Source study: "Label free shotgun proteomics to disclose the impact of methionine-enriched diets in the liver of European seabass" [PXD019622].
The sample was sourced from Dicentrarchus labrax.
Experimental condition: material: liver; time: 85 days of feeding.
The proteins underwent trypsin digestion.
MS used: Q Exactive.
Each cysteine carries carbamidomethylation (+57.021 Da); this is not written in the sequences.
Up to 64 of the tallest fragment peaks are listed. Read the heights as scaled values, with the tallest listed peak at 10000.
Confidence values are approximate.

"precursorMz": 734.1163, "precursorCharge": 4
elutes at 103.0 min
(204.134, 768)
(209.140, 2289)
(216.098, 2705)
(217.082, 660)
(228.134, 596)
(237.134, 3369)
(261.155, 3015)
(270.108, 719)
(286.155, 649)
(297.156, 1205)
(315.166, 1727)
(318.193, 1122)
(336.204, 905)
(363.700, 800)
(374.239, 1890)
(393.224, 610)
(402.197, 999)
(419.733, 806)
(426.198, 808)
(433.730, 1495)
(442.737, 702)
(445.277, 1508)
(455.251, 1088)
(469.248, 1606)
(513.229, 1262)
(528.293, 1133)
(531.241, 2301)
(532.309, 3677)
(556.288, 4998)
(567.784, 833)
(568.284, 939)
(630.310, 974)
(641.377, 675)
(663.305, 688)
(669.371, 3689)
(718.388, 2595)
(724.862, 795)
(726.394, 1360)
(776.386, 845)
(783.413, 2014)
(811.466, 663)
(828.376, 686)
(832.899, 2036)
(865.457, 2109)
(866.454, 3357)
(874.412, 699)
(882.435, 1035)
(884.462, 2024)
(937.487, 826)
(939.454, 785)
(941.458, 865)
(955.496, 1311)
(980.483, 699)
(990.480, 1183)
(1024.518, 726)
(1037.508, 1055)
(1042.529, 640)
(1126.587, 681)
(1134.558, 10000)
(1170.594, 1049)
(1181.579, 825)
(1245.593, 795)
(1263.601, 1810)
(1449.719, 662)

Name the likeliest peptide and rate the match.
HVVGYLGGTASQVSEGKEPGDFWSALGGK (99%)

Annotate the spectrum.
y2+: 204.134
a2+: 209.140
int(SQ): 216.098
int(SE): 217.082
int(QV): 228.134
b2+: 237.134
y3+: 261.155
int(PGD): 270.108
int(SQV-H2O): 297.156
int(SQV): 315.166
b3-H2O+: 318.193
b3+: 336.204
b7++: 363.700
y4+: 374.239
b4+: 393.224
int(SQVS): 402.197
b9-H2O++: 433.730
b9++: 442.737
y5+: 445.277
b10-H2O++: 469.248
a5+: 528.293
y6+: 532.309
b5+: 556.288
y11++: 567.784
y11++ isotope: 568.284
a6+: 641.377
b6+: 669.371
y7+: 718.388
y14++: 724.862
b7+: 726.394
b8+: 783.413
y16++: 832.899
y8+: 865.457
b9-H2O+: 866.454
y17++: 882.435
b9+: 884.462
b10-H2O+: 937.487
b10+: 955.496
y9+: 980.483
b11-H2O+: 1024.518
y10+: 1037.508
b11+: 1042.529
y11+: 1134.558
b12+: 1170.594
y12-H2O+: 1245.593
y12+: 1263.601

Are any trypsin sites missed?
1 altogether: after K17.